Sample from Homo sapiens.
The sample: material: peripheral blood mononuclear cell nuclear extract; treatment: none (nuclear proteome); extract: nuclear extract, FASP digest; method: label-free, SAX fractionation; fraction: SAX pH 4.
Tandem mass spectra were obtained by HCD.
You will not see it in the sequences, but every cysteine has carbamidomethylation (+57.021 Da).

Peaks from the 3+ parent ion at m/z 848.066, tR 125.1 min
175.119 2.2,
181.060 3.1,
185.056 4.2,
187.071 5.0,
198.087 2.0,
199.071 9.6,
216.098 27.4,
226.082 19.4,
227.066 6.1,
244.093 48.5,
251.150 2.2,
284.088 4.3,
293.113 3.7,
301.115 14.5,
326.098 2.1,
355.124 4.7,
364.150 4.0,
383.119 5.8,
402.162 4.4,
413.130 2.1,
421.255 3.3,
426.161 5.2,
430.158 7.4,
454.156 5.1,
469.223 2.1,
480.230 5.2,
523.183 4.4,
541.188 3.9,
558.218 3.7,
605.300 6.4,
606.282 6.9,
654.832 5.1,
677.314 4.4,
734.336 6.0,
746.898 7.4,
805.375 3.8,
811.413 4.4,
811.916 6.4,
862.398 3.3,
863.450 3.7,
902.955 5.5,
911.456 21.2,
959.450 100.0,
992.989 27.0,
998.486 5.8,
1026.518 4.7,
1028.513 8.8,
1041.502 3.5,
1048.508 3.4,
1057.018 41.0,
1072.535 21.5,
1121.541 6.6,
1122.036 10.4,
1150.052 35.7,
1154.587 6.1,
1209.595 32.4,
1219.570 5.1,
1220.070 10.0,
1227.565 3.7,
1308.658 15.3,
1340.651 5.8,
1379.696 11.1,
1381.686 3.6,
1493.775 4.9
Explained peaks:
y1 175.119
internal EG 187.071
a2 216.098
b2-H2O 226.082
b2-NH3 227.066
b2 244.093
internal HL 251.150
b3-NH3 284.088
internal YE 293.113
b3 301.115
internal AYE 364.150
a4 402.162
b4-NH3 413.130
internal LAVH 421.255
b4 430.158
y3 469.223
y8^2 480.230
b6-NH3 541.188
b6 558.218
y10^2 605.300
y4 606.282
y11^2 654.832
y5 677.314
y6 734.336
y13^2 746.898
y14^2 811.413
y14^2 13C 811.916
y7 862.398
y16^2 911.456
y8 959.450
y17^2 992.989
y18^2 1028.513
y19-NH3^2 1048.508
y19^2 1057.018
y9 1072.535
y20^2 1121.541
y20^2 13C 1122.036
y21^2 1150.052
y10 1209.595
y11 1308.658
y12 1379.696
Best candidate: NEGEGAYEAELAVHLPQGAHYMR [99%]
Modified residues: none | Elemental formula: C110H164N32O36S | Explained intensity: 83% | From protein: Integrin alpha-IIb (ITGA2B, P08514) | Residues: 670-692 | Species: Homo sapiens | Measured neutral mass: 2541.176 Da | Residues the ladder does not order: N1-E2, E8-A9, Y21-M22